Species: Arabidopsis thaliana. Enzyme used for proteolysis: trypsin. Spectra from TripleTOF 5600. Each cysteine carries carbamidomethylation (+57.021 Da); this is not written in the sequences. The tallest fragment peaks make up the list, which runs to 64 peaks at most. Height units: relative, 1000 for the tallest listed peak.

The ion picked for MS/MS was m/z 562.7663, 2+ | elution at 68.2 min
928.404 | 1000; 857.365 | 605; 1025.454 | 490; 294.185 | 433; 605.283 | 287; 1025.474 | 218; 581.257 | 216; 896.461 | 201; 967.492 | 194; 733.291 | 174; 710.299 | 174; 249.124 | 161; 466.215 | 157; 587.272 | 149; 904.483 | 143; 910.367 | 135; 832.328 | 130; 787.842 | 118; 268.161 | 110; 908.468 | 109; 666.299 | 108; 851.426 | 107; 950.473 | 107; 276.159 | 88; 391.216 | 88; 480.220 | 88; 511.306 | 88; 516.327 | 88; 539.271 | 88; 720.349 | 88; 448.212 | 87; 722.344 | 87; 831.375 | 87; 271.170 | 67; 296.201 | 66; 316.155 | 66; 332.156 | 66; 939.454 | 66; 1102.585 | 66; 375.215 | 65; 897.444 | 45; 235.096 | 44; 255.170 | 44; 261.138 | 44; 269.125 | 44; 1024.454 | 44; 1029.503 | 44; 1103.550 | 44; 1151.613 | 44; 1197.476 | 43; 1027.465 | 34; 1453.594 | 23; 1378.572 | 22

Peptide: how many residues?
The peptide has 10 residues.

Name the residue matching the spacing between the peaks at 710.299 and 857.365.
The distance between the peaks is 147.066, which fits the residue mass of phenylalanine (F), 147.068.

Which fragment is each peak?
y2 = 294.185; y5 = 581.257; y6 = 710.299; y7 = 857.365; y8 = 928.404; y9 = 1025.454; b3 = 268.161; y4-18 = 448.212

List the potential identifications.
VPAFEDGDFK
Confidence: 0.99